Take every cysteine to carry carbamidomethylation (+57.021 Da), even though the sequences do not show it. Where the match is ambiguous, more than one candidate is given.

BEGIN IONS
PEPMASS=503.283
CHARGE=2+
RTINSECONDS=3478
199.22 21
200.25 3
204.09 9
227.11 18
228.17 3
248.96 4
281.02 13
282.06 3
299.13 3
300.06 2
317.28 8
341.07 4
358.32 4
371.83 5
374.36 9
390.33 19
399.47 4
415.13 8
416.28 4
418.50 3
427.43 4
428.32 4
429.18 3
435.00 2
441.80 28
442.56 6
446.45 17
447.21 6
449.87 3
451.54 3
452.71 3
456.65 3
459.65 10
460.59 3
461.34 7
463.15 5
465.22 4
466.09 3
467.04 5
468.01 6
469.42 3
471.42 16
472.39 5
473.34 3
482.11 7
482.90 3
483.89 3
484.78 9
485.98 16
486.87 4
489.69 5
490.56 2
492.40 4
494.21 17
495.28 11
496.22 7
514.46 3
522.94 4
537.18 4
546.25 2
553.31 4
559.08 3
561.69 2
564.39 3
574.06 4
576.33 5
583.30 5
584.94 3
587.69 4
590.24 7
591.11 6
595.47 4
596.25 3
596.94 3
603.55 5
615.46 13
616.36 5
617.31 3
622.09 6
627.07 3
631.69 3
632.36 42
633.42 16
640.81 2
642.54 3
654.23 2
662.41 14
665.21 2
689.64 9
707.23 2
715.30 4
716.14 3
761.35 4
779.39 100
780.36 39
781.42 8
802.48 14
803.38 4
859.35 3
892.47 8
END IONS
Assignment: LLM(ox)WEIGK
Confidence: 99%
Also possible: nothing close
Modified residues: oxidation on M3
Matched intensity: 44%
Backbone bonds with an ion: 6 of 7
Peak labels:
204.09: y2
317.28: y3
446.45: y4
632.36: y5
779.39: y6
390.33: y6^2
892.47: y7
227.11: b2
374.36: b3
802.48: b6
199.22: a2
494.21: p-H2O^2
633.42: y5 iso1
780.36: y6 iso1
803.38: b6 iso1

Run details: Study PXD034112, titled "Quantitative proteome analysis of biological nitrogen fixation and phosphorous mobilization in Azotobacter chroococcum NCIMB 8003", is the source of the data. Cells washed in phosphate buffer, sonicated, proteins precipitated with 2D Clean-Up kit, resuspended in urea buffer; label-free LC-MS/MS on Orbitrap Fusion. Enzyme: trypsin. The spectra come from Orbitrap Fusion, and fragmentation was by CID. The fragment scans are low resolution (about ±0.5 m/z).